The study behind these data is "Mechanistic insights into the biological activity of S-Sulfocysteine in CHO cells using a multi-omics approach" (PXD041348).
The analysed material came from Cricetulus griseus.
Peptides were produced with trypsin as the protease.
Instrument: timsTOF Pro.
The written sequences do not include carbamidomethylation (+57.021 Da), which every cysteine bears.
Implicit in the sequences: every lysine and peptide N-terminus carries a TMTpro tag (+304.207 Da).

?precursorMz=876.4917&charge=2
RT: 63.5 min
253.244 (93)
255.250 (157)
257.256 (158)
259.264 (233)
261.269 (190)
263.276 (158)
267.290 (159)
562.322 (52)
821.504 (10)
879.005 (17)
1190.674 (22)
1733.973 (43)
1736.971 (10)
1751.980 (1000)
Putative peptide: QEPGTNQEIK
Match confidence: low, 60%
Fragment matches: 1751.980 precursor; 562.322 b2; 1190.674 y8; 821.504 y4